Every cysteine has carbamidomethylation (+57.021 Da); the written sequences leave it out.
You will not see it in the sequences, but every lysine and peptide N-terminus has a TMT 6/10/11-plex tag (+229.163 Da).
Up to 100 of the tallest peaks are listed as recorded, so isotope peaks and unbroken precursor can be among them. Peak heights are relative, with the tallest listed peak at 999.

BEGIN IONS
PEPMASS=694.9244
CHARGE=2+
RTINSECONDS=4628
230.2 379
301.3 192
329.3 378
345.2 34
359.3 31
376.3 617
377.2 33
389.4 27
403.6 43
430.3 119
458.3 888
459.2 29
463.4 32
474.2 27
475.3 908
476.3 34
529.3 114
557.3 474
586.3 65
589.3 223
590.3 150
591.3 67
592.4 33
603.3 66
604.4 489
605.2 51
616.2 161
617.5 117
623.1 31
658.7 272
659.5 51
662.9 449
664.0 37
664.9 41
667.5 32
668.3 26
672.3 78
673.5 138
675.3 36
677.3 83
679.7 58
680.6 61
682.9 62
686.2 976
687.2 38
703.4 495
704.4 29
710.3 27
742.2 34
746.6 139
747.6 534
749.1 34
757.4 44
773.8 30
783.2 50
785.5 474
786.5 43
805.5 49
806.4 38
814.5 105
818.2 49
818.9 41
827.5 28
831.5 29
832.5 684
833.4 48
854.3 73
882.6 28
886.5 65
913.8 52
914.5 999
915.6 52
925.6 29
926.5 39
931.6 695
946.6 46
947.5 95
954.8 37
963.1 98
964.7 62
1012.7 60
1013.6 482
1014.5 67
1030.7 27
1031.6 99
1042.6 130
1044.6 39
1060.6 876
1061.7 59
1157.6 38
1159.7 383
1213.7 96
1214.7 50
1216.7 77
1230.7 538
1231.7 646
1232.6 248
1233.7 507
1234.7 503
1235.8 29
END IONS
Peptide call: VEVEVEVK
Conf.: very high, 99%
Other possibilities: n/a
Elemental formula: C57[13C]8H111N11[15N]2O19; Precursor mass error: +1.0 ppm; Intensity explained: 57%; Bonds covered: 7 of 7; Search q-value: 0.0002; Protein match: E3 ubiquitin-protein ligase ZFP91 (ZFP91, Q96JP5); Species: Homo sapiens; Neutral mass: 1387.834 Da
Labelled peaks: y1 376.3, y2 475.3, y3 604.4, y4 703.4, y5 832.5, y6 931.6, y7 1060.6, b1 329.3, b2 458.3, b3 557.3, b5 785.5, b6 914.5, b7 1013.6, y1-NH3 359.3, y5-H2O 814.5, y7-H2O 1042.6, a1 301.3, a2 430.3, a3 529.3, a5 757.4, a6 886.5, prec-H2O^2 686.2, y1+i 377.2, b2+i 459.2, y2+i 476.3, y4+i 704.4, b5+i 786.5, y5+i 833.4, b6+i 915.6, b7+i 1014.5, y7+i 1061.7

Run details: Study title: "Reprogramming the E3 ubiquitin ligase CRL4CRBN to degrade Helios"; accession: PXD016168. This one is from Homo sapiens. Conditions of this sample: run type: fraction series; strain: Jurkat; material: cells; health: T-cell acute lymphoblastic leukemia cell line; time: 4 hours; tmt channels: vehicle (DMSO) x3, ALV1 1 µM, ALV2 1 µM; fraction: 3. Digestion enzyme: trypsin. Instrument used: Orbitrap Fusion Lumos. Fragmentation used: CID. Fragment masses are of low resolution, good to about 0.5 m/z.